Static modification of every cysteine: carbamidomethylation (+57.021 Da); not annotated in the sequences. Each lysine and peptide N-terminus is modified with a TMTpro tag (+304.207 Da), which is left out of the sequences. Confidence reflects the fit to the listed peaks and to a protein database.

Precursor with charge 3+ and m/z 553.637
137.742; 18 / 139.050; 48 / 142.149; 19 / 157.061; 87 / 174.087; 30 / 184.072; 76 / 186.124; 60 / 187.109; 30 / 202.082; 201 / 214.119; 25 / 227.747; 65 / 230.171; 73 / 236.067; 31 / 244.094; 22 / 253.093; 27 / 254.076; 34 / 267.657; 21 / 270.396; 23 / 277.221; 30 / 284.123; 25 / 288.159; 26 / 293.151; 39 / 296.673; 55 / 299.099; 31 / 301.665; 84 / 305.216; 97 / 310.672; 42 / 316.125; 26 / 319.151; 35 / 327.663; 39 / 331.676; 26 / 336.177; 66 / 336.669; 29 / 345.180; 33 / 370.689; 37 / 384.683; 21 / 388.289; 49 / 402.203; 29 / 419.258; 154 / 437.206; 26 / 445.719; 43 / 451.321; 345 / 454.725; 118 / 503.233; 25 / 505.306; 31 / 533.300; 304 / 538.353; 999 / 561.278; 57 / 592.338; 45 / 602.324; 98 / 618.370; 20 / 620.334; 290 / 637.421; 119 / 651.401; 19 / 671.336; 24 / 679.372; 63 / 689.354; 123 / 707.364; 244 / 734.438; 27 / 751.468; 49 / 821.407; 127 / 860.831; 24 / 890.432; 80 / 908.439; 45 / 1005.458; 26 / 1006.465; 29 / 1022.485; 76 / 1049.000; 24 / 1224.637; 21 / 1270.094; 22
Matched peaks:
ion	m/z
int(NS-CO)	174.087
int(NS-H2O)	184.072
int(NV-CO)	186.124
int(VS)	187.109
int(NS)	202.082
int(NV)	214.119
tag ion	305.216
int(NSN)	316.125
b1	419.258
y1	451.321
a2	505.306
b2	533.300
y2	538.353
a3	592.338
b3-H2O	602.324
b3	620.334
y3	637.421
a4	679.372
b4-H2O	689.354
b4	707.364
y4-NH3	734.438
y4	751.468
b5	821.407
b6-H2O	890.432
b6	908.439
b7-NH3	1005.458
b7-NH3 M+1	1006.465
b7	1022.485
Candidate peptides:
* NNSSNSNVSK 0.99
PTMs: only the fixed ones
Calculated mass: 1657.8881 Da
Intensity explained: 71%
Bond coverage: 9 of 9
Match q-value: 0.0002
Precursor neutral mass: 1657.889 Da

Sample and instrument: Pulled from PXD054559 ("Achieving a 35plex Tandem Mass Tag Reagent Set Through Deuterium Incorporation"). The sample material stems from Homo sapiens. Sample details: material: cells. The peptides result from digestion with trypsin. Dissociation method: HCD.